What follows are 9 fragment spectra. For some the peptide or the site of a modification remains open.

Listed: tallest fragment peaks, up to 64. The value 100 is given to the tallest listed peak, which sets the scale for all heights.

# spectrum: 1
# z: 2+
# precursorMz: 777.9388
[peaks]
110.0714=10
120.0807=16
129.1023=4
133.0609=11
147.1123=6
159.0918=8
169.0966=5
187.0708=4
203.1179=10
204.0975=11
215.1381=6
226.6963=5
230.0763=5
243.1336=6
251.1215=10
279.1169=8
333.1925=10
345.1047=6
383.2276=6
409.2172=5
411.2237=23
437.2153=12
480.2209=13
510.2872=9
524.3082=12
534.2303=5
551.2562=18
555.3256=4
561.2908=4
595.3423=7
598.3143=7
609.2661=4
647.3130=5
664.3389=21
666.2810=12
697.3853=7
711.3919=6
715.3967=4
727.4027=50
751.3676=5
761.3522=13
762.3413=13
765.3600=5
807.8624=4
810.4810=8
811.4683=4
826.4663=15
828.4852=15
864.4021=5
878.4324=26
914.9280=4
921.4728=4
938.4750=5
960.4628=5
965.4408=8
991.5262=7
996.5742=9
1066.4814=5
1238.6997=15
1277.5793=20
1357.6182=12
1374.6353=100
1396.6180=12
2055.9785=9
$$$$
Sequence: ISSIQSIVPALEIAN (fairly high)
Bonds covered: 6 of 14
Measured neutral mass: 1553.863 Da
Fragment annotation: 133.06 y1 | 187.07 y2-NH3 | 204.10 y2 | 383.23 b4-H2O | 411.22 int PALE | 524.31 int PALEI | 595.34 int PALEIA | 598.31 b6-H2O | 727.40 y7 | 810.48 b8-H2O | 826.47 y8 | 828.49 b8 | 996.57 b10 | 1238.70 b12

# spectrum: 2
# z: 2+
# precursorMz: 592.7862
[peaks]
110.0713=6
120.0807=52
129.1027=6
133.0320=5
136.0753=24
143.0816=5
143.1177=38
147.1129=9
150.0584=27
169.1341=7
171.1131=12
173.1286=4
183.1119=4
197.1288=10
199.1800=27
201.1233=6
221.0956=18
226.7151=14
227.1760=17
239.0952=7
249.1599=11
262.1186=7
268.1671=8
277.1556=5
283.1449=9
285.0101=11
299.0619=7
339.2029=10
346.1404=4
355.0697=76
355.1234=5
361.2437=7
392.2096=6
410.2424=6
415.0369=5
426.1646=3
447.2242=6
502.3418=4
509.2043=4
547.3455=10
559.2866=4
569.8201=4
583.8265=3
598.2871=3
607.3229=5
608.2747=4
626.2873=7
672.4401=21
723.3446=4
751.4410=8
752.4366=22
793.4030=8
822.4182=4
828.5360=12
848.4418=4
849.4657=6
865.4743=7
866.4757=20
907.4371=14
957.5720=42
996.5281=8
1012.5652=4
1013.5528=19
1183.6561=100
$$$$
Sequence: YFDTVPVAAAM (fairly high)
Bonds covered: 6 of 10
Measured neutral mass: 1183.558 Da
Fragment annotation: 120.08 imm F | 136.08 imm Y | 150.06 y1 | 221.10 y2 | 283.14 a2 | 426.16 b3 | 509.20 b4-H2O | 559.29 y6 | 598.29 a5 | 608.27 b5-H2O | 626.29 b5 | 723.34 b6 | 822.42 b7

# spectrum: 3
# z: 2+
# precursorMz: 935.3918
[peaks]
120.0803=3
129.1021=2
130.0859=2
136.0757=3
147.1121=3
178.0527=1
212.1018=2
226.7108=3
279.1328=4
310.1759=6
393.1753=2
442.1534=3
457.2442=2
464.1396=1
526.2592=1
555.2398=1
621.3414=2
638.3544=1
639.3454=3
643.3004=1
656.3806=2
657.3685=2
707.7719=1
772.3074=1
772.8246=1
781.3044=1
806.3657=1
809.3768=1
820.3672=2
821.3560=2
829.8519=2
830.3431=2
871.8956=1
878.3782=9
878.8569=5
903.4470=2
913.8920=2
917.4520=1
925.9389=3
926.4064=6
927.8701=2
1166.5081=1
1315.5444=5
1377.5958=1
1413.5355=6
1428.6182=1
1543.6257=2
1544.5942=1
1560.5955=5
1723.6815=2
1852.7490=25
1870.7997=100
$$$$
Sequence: NPDDITQEEYGEFYK with a sodium ion in place of a proton (+21.982 Da); the site is not settled (fairly high)
Measured neutral mass: 1868.769 Da
Fragment annotation: 120.08 imm F | 129.10 y1-H2O | 130.09 y1-NH3 | 136.08 imm Y | 147.11 y1 | 212.10 b2 | 310.18 y2 | 442.15 b4 | 457.24 y3 | 555.24 b5 | 643.30 y5 | 806.37 y6 | 829.85 y13++ | 878.38 y14++ | 1315.54 y10 | 1413.54 b12 | 1428.62 y11 | 1543.63 y12 | 1560.60 b13 | 1723.68 b14

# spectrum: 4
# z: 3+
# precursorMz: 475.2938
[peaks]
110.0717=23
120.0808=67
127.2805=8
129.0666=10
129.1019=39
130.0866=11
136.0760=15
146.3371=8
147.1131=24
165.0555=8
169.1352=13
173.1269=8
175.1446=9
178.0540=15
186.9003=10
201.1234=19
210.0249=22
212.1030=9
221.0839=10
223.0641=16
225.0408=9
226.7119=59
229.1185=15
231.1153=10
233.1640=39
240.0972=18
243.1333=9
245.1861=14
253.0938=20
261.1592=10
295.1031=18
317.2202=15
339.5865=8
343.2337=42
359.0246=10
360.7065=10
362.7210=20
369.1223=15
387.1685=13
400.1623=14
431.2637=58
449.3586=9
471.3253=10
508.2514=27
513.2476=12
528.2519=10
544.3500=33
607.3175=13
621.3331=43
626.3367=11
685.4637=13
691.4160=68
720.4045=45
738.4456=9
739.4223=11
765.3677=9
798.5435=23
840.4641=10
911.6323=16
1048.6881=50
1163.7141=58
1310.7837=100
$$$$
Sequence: LFDHLLTLKPVK (high)
Bonds covered: 10 of 11
Measured neutral mass: 1422.860 Da
Fragment annotation: 110.07 imm H | 120.08 imm F | 129.10 y1-H2O | 130.09 y1-NH3 | 147.11 y1 | 233.16 a2 | 261.16 b2 | 343.23 y3 | 400.16 int FDH | 471.33 y4 | 513.25 b4 | 626.34 b5 | 685.46 y6 | 739.42 b6 | 798.54 y7 | 840.46 b7 | 911.63 y8 | 1048.69 y9 | 1163.71 y10 | 1310.78 y11

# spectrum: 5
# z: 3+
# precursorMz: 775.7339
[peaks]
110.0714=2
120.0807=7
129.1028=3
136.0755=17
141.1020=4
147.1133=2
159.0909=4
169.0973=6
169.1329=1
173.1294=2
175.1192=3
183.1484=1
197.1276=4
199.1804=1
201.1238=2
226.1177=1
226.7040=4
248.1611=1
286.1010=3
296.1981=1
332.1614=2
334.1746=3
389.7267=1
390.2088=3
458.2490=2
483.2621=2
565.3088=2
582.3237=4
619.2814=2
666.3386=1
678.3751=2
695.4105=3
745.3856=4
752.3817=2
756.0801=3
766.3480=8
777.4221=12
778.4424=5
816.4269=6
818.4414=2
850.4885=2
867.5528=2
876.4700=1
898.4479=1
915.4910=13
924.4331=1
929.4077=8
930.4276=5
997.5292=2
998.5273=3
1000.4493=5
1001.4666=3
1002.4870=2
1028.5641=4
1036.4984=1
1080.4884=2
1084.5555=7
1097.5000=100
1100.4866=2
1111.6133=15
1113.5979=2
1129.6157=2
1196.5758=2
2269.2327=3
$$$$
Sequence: LGYPVTNAVITVPAYFNDSQR (high)
Bonds covered: 14 of 20
Measured neutral mass: 2324.180 Da
Fragment annotation: 120.08 imm F | 136.08 imm Y | 141.10 int PA-CO | 169.10 int PA | 169.13 int PV-CO | 173.13 int VT-CO | 175.12 y1 | 197.13 int PV | 201.12 int VT | 332.16 int PAY | 334.17 b3 | 390.21 y3 | 582.32 int PVTNAV | 619.28 y5 | 745.39 b7 | 766.35 y6 | 816.43 b8 | 898.45 y16++ | 915.49 b9 | 929.41 y7 | 1000.45 y8 | 1028.56 b10 | 1080.49 y9-NH3 | 1097.50 y9 | 1111.61 b11-H2O | 1129.62 b11 | 1196.58 y10

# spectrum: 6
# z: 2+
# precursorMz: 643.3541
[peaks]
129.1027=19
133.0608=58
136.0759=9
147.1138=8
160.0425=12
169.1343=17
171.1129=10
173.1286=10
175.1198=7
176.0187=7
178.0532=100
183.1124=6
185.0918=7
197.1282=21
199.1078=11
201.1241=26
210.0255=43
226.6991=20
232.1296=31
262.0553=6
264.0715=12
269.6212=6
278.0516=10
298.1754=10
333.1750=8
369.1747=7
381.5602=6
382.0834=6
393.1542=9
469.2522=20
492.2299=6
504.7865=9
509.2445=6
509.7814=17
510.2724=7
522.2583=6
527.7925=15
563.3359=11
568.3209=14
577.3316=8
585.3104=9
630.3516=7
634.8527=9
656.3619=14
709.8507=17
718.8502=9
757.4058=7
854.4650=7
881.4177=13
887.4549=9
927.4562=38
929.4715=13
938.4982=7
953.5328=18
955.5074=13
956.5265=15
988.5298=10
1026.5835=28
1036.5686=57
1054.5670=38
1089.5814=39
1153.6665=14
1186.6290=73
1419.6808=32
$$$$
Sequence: VPTTEKPTVTVN (high)
Bonds covered: 8 of 11
Measured neutral mass: 1284.694 Da
Fragment annotation: 133.06 y1 | 169.13 a2 | 171.11 int PT-CO | 173.13 int TV-CO | 183.11 int TV-H2O | 197.13 b2 | 199.11 int PT | 201.12 int TV | 232.13 y2 | 298.18 b3 | 333.18 y3 | 527.79 b10++ | 568.32 b11-H2O++ | 577.33 b11++ | 585.31 y11-NH3++ | 630.35 y6 | 656.36 b6 | 854.47 b8 | 953.53 b9 | 988.53 y9 | 1026.58 a10 | 1036.57 b10-H2O | 1054.57 b10 | 1089.58 y10 | 1186.63 y11

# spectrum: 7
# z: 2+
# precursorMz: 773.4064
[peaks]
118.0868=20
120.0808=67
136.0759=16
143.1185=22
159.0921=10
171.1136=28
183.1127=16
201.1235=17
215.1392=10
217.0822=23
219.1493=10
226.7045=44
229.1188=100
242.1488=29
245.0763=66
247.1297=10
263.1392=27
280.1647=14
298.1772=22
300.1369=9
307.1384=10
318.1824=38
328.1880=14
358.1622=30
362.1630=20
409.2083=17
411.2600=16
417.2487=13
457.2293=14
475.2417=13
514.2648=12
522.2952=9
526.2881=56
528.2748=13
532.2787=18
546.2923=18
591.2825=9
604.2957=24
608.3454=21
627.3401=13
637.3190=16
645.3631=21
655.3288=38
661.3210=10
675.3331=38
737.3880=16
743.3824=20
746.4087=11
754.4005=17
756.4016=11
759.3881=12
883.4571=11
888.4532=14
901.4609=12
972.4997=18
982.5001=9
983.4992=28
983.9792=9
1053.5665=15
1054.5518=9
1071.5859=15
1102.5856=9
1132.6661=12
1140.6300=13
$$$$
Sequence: AVFVDLEPTVIDEV (high)
Bonds covered: 9 of 13
Measured neutral mass: 1544.798 Da
Fragment annotation: 118.09 y1 | 120.08 imm F | 143.12 a2 | 171.11 b2 | 229.12 y2-H2O | 247.13 y2 | 280.16 int PTV-H2O | 298.18 int PTV | 318.18 b3 | 328.19 int VDL | 358.16 int DLE | 411.26 int PTVI | 417.25 b4 | 457.23 y4-H2O | 475.24 y4 | 514.26 b5-H2O | 526.29 int PTVID | 532.28 b5 | 645.36 b6 | 655.33 int PTVIDE | 754.40 y7-H2O | 756.40 b7-H2O | 901.46 y8 | 972.50 b9 | 1053.57 b10-H2O | 1071.59 b10

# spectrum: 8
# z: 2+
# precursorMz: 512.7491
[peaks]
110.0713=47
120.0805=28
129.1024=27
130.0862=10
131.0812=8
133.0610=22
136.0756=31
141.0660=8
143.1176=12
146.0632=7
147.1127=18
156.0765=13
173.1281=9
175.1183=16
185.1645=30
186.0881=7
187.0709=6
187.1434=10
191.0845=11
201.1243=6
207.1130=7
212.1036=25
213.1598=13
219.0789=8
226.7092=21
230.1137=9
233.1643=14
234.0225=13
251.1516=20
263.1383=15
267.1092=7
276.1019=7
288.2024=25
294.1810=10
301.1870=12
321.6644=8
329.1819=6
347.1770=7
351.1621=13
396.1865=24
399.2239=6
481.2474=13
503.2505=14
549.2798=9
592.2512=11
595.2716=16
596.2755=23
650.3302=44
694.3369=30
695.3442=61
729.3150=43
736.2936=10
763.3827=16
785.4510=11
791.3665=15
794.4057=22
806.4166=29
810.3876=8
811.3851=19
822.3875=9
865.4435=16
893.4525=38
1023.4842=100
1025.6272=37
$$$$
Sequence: MSGVTTC(cam)LR (high)
Bonds covered: 7 of 8
Measured neutral mass: 1023.484 Da
Fragment annotation: 175.12 y1 | 191.08 a2 | 219.08 b2 | 276.10 b3 | 288.20 y2 | 549.28 y4 | 650.33 y5 | 806.42 y7 | 893.45 y8

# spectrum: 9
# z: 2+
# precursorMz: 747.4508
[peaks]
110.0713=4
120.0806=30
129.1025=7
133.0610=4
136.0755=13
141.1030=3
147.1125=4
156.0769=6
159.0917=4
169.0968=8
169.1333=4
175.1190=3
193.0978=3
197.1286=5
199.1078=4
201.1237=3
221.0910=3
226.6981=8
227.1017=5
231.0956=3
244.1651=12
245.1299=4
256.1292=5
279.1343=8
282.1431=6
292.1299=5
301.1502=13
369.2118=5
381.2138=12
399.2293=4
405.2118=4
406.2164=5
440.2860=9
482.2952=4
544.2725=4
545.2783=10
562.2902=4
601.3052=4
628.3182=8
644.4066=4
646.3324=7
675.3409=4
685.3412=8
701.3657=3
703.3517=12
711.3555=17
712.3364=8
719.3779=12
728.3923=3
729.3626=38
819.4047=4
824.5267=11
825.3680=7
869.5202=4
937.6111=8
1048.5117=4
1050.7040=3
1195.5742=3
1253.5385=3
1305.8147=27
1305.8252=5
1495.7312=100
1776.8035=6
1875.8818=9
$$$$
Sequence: STPGTIILGTIPVPK (medium)
Measured neutral mass: 1492.887 Da
Fragment annotation: 129.10 y1-H2O | 147.11 y1 | 244.17 y2 | 440.29 y4 | 644.41 y13-H2O++ | 824.53 y8 | 937.61 y9 | 1050.70 y10 | 1305.81 y13

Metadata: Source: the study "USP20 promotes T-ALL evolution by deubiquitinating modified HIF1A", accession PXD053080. The sample was sourced from Homo sapiens. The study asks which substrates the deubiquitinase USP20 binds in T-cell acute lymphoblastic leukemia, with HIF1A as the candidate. Digest: trypsin. MS used: Orbitrap Exploris 480. Charge deconvolution was applied to those fragments whose charge was readable.